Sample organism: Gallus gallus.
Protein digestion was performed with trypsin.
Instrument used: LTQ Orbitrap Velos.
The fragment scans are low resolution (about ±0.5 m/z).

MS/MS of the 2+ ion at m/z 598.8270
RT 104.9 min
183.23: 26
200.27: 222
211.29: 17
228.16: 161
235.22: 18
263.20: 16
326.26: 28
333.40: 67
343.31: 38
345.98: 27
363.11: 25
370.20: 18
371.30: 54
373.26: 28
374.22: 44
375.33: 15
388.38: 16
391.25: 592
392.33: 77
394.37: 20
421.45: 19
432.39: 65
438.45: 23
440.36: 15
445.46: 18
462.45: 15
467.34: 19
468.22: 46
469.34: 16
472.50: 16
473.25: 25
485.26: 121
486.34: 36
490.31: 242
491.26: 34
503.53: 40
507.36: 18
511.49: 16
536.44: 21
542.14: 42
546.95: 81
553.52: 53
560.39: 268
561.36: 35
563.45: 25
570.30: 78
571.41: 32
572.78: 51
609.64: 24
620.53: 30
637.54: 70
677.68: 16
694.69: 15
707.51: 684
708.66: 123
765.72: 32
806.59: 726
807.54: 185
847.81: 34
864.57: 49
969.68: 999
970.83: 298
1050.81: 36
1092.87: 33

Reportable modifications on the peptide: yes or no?
No, nothing to report.

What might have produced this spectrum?
NLYVFGAVWK (confidence 99%)

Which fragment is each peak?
{"y2": 333.40, "y3": 432.39, "y4": 503.53, "y5": 560.39, "y6": 707.51, "y7": 806.59, "y8": 969.68, "b2": 228.16, "b3": 391.25, "b4": 490.31, "b5": 637.54, "b8": 864.57, "b9": 1050.81, "b3-H2O": 373.26, "b3-NH3": 374.22, "b4-NH3": 473.25, "b5-NH3": 620.53, "a2": 200.27, "y8²⁺ or y4-H2O": 485.26, "b3-NH3 iso1": 375.33, "b3 iso1": 392.33, "b4 iso1": 491.26, "y5 iso1": 561.36, "y6 iso1": 708.66, "y7 iso1": 807.54, "y8 iso1": 970.83}

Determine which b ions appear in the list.
b2, b3, b4, b5, b8 and b9.

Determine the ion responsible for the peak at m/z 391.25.
m/z: 391.25 | Ion: b3 | Description: the first 3 residues (NLY), charge 1+

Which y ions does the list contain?
y2, y3, y4, y5, y6, y7 and y8.

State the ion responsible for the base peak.
m/z: 969.68 | Ion: y8 | Description: the last 8 residues (YVFGAVWK), charge 1+